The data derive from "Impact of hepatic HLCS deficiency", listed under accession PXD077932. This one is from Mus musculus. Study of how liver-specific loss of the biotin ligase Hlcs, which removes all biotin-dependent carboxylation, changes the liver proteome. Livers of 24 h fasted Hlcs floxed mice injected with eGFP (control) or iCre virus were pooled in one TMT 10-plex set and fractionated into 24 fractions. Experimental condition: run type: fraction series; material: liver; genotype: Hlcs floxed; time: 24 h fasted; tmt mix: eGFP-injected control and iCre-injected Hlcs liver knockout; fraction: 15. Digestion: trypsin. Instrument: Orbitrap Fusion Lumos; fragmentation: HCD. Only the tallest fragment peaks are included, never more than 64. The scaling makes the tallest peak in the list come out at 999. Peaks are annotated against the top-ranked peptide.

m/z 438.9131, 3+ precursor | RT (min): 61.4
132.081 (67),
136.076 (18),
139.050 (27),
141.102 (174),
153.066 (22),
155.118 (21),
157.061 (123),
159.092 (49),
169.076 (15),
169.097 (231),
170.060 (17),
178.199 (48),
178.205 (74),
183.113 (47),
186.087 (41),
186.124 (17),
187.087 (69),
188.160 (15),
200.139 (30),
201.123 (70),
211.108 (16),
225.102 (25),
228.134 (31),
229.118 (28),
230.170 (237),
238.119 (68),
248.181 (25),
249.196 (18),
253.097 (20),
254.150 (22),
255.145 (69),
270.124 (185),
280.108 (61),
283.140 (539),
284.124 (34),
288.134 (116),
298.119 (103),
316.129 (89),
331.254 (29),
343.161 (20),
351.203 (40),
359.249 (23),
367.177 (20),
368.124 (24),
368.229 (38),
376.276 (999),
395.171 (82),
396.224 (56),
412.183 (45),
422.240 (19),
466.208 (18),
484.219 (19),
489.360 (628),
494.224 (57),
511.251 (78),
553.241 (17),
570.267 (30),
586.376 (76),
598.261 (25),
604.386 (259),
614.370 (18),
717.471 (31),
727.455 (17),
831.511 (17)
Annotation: 376.276 y1, 489.360 y2, 604.386 y3, 717.471 y4, 831.511 y5, 316.129 b2, 484.219 b4, 598.261 b5, 359.249 y1-NH3, 586.376 y3-H2O, 298.119 b2-H2O, 395.171 b3-H2O, 466.208 b4-H2O, 288.134 a2, 570.267 a5, 141.102 int PA-CO, 169.097 int PA, 186.087 int AN, 200.139 int NL-CO, 201.123 int LD-CO, 228.134 int NL, 229.118 int LD, 283.140 int PAN, 343.161 int NLD, 396.224 int PANL, 511.251 int PANLD, 159.092 imm. W, 230.170 tag ion
Call: EWPANLDLK(tmt) [99%]
Elemental formula: C58[13C]4H96N13[15N]O17
Calculated mass: 1313.7182 Da
Matched intensity: 74%
Cleavages seen: 6 of 8
Protein match: Carbamoyl-phosphate synthase [ammonia], mitochondrial (Cps1, Q8C196)
Residues: 832-840
Residues the ladder does not order: E1-W2, P3-A4